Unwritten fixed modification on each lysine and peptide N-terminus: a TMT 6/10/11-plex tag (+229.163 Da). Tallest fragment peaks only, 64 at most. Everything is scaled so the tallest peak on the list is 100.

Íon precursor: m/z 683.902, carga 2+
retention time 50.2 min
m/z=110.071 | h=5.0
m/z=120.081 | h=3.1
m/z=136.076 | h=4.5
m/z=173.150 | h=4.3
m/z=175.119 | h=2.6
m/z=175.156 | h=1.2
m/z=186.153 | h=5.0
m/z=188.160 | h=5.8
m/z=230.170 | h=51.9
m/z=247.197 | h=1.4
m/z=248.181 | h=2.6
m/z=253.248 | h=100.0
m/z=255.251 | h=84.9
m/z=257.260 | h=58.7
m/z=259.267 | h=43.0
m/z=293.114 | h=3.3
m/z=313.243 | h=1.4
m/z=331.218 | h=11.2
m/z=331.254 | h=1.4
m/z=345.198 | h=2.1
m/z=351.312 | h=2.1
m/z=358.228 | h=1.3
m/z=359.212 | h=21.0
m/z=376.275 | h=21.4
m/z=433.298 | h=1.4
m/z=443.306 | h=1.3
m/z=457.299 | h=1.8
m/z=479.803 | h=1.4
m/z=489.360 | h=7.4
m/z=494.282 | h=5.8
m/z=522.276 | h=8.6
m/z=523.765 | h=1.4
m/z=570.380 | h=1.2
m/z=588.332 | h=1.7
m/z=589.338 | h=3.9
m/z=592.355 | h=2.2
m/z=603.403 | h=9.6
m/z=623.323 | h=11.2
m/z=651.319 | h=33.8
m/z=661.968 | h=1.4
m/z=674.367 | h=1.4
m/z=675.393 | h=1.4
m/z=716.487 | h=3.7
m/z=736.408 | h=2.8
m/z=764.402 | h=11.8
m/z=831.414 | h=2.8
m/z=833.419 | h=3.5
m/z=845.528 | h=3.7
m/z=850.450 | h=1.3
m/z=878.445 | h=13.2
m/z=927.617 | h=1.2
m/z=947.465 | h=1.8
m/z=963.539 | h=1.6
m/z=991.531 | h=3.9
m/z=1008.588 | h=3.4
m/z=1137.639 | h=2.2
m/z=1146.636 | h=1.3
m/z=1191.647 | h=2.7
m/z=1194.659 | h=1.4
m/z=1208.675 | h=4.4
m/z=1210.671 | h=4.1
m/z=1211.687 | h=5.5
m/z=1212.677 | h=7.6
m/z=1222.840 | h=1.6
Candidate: EYEINLK
Confidence in the match: 0.99
Matched intensity: 38%
Cleavages seen: 6 of 6
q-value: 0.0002
Protein match: Succinate dehydrogenase [ubiquinone] iron-sulfur subunit, mitochondrial (KIW84_035142, A0A9D4Y0G3)
Position in protein: 67-73
Species: Pisum sativum
Neutral mass: 1365.789 Da
Residues the ladder does not order: none
Marked peaks: 136.076 (immonium Y), 230.170 (whole tag), 331.218 (a1), 359.212 (b1), 376.275 (y1), 489.360 (y2), 494.282 (a2), 522.276 (b2), 603.403 (y3), 623.323 (a3), 651.319 (b3), 675.393 (parent-NH3++), 716.487 (y4), 736.408 (a4), 764.402 (b4), 845.528 (y5), 850.450 (a5), 878.445 (b5), 963.539 (a6), 991.531 (b6), 1008.588 (y6)

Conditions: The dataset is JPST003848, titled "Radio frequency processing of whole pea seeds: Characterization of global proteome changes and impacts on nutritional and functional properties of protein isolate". Sample origin: Lathyrus oleraceus subsp. oleraceus. Conditions of this sample: material: seed protein isolate. The sample was digested using trypsin. The spectra were recorded on Q Exactive.